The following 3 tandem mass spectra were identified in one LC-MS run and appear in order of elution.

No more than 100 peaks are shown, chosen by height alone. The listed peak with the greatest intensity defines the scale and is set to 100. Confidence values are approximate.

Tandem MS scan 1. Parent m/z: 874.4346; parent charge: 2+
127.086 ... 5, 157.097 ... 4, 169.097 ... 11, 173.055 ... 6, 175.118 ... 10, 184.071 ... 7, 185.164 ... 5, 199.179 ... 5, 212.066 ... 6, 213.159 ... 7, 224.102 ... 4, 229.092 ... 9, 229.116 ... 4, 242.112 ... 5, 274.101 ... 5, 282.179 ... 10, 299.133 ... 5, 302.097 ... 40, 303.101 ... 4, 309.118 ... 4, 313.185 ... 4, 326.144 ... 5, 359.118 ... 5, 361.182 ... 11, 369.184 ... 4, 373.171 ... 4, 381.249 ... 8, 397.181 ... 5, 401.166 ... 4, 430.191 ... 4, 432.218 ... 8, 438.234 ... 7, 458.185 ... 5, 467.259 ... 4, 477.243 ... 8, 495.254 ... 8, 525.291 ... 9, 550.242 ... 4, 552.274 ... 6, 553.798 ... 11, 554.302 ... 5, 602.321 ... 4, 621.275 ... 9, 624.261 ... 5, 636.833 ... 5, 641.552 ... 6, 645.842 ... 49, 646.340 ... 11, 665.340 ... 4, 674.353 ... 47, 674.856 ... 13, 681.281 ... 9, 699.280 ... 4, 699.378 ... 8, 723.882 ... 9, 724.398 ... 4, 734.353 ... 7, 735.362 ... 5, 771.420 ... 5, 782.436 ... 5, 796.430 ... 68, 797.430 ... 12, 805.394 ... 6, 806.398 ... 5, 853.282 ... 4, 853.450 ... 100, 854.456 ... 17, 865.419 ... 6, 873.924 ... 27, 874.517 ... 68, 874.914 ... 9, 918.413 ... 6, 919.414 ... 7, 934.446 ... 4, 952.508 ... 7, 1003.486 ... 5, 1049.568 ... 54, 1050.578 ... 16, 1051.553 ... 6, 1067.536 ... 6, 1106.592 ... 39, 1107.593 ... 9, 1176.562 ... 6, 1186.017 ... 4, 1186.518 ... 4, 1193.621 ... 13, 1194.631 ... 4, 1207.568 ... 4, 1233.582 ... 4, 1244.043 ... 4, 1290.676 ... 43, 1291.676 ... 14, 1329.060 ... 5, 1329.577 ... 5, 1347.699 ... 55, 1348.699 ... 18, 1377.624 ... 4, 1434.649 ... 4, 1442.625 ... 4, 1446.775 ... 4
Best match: DGEVGPSGPVGPPGLAGER (very high)
Molecular formula: C74H118N22O27 | Precursor error: +0.6 ppm | Source protein: Collagen type V alpha 2 chain (COL5A2, A0A8C0N620) | Position in protein: 647-665 | Protein's organism: Canis lupus | Precursor neutral mass: 1746.855 Da
Peaks accounted for: y1 = 175.118; y3 = 361.182; y4 = 432.218; y6 = 602.321; y7 = 699.378; y8 = 796.430; y9 = 853.450; y10 = 952.508; y11 = 1049.568; y11++ = 525.291; y12 = 1106.592; y12++ = 553.798; y13 = 1193.621; y14 = 1290.676; y14++ = 645.842; y15 = 1347.699; y15++ = 674.353; y16 = 1446.775; y16++ = 723.882; b2 = 173.055; b3 = 302.097; b4 = 401.166; b5 = 458.185; y14-H2O++ = 636.833; y15-H2O++ = 665.340; b7-H2O = 624.261; b8-H2O = 681.281; a3 = 274.101; a4 = 373.171; a5 = 430.191; precursor-H2O++ = 865.419; int(VG) = 157.097; int(GPS-H2O) = 224.102; int(EV) = 229.116; int(GPS) = 242.112; int(GPSG) = 299.133; int(PSGPV) = 438.234; int(PSGPVG) = 495.254; b3 isotope = 303.101; y12++ isotope = 554.302; y14++ isotope = 646.340; y15++ isotope = 674.856; y8 isotope = 797.430; y9 isotope = 854.456; y11 isotope = 1050.578; y12 isotope = 1107.593; y13 isotope = 1194.631; y14 isotope = 1291.676; y15 isotope = 1348.699

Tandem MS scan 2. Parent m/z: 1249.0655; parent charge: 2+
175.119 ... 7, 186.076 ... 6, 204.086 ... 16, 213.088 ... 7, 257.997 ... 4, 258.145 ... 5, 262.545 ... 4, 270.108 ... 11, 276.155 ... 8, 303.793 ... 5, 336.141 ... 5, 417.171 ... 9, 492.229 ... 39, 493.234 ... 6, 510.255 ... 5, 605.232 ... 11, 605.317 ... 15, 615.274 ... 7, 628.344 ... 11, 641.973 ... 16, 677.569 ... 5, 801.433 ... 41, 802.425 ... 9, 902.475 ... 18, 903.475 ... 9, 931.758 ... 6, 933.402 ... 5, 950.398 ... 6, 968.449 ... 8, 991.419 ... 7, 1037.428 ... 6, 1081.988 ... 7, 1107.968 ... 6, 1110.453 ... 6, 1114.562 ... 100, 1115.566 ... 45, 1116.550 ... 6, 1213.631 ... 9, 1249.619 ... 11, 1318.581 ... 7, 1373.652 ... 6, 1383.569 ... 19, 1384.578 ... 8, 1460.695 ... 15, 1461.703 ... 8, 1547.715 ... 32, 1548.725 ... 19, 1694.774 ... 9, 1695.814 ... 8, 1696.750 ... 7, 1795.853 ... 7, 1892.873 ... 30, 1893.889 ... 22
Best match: MGFGPDPTFSSC(cam)VPDTPVISEEK (very high)
Molecular formula: C109H165N25O38S2 | Precursor error: -1.0 ppm | Precursor neutral mass: 2496.116 Da
Peaks accounted for: y2 = 276.155; y4 = 492.229; y5 = 605.317; y7 = 801.433; y8 = 902.475; y10 = 1114.562; y11 = 1213.631; y12 = 1373.652; y13 = 1460.695; y14 = 1547.715; y15 = 1694.774; y16 = 1795.853; y17 = 1892.873; b3 = 336.141; b6 = 605.232; b9 = 950.398; b10 = 1037.428; b13 = 1383.569; y2-H2O = 258.145; int(PD) = 213.088; int(GPD) = 270.108; int(PDTPV) = 510.255; y4 isotope = 493.234; y8 isotope = 903.475; y10 isotope = 1115.566; b13 isotope = 1384.578; y13 isotope = 1461.703; y14 isotope = 1548.725; y17 isotope = 1893.889

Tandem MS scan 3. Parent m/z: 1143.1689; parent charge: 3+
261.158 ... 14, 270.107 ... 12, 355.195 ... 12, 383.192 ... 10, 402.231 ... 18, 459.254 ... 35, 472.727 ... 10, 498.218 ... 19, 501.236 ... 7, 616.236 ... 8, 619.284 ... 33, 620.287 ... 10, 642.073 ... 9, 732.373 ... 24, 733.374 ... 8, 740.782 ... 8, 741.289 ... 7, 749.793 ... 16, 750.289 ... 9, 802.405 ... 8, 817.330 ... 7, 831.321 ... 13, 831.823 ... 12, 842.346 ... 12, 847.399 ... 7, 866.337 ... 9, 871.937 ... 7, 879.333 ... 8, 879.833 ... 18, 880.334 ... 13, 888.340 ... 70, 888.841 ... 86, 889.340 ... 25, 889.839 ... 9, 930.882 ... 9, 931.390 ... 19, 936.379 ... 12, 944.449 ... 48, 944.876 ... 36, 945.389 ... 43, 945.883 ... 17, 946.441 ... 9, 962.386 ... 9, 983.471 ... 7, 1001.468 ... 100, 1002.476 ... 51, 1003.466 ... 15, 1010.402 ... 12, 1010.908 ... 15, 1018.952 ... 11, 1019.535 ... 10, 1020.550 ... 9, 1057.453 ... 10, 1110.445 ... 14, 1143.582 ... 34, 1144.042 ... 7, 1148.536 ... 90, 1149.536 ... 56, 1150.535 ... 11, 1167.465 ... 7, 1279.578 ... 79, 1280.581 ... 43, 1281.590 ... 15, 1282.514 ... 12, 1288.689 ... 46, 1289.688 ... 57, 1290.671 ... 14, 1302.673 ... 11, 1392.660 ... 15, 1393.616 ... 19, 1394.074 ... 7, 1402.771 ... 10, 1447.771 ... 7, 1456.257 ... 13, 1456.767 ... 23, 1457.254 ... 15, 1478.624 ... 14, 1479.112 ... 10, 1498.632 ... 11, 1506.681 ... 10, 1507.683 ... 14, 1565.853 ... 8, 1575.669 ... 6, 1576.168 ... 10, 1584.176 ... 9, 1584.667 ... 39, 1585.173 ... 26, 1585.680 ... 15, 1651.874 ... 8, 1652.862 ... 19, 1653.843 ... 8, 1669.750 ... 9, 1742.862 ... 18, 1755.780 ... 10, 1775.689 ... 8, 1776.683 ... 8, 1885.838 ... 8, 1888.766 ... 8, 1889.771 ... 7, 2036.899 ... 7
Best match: LFPDGLDQTDMHGDSEYNIMFGPDIC(cam)GPGTK (very high)
Molecular formula: C148H219N37O51S3 | Precursor error: +0.2 ppm | Source protein: Calreticulin (CALR, A0A8C0P5H0) | Position in protein: 112-142 | Protein's organism: Canis lupus | Precursor neutral mass: 3426.485 Da
Peaks accounted for: y4 = 402.231; y5 = 459.254; y6 = 619.284; y7 = 732.373; y8 = 847.399; y9 = 944.449; y9++ = 472.727; y10 = 1001.468; y10++ = 501.236; y11 = 1148.536; y12 = 1279.578; y13 = 1392.660; y14 = 1506.681; y15 = 1669.750; y17 = 1885.838; y29++ = 1584.176; b2 = 261.158; y10-H2O = 983.471; y29-NH3++ = 1575.669; int(PDG) = 270.107; int(PDGL) = 383.192; int(PDGLD) = 498.218; y6 isotope = 620.287; y7 isotope = 733.374; y10 isotope = 1002.476; y11 isotope = 1149.536; y11 2nd isotope = 1150.535; y12 isotope = 1280.581; y12 2nd isotope = 1281.590; y14 isotope = 1507.683; y29-NH3++ isotope = 1576.168

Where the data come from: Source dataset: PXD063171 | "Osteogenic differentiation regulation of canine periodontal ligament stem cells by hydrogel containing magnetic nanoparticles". Sample species: Canis lupus lupus. Sample conditions: material: periodontal ligament stem cells. Proteins were digested with trypsin. The peptides were measured on Q Exactive.